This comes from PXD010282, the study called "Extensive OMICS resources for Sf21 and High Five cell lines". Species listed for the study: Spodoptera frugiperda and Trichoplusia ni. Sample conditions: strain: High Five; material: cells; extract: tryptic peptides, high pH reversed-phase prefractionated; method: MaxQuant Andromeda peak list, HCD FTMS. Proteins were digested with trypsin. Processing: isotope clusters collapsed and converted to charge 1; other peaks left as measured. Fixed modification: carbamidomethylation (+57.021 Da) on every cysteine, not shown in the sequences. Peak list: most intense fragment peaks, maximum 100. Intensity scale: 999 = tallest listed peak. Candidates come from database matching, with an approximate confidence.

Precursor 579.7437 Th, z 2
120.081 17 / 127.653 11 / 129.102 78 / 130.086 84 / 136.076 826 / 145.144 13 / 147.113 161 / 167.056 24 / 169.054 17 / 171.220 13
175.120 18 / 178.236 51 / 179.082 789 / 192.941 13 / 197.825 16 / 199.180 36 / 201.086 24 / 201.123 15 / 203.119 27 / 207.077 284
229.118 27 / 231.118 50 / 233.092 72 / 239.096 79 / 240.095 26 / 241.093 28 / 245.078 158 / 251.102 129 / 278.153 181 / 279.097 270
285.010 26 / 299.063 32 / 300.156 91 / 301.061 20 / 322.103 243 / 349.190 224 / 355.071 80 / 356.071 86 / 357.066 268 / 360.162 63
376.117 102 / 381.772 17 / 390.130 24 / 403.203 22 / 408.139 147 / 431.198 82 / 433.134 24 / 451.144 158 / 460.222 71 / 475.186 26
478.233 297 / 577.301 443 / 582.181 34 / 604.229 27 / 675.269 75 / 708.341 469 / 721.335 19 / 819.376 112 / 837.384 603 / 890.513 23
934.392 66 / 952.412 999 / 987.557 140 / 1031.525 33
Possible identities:
- [Carbamyl]-YDEMVEAMK, 80%
Observed mass: 1157.473 Da
Annotation:
ion	m/z
y1-H2O	129.102
y1-NH3	130.086
Imm-Y	136.076
y1	147.113
a1	179.082
int. EA	201.086
int. VE-CO	201.123
int. MV-CO	203.119
b1	207.077
int. VE	229.118
int. MV	231.118
int. DE	245.078
y2	278.153
int. VEA	300.156
b2	322.103
y3	349.190
int. DEM	376.117
int. MVEA	431.198
b3-H2O	433.134
b3	451.144
y4-H2O	460.222
int. DEMV	475.186
y4	478.233
y5	577.301
b4	582.181
y6	708.341
y7-H2O	819.376
y7	837.384
y8-H2O	934.392
y8	952.412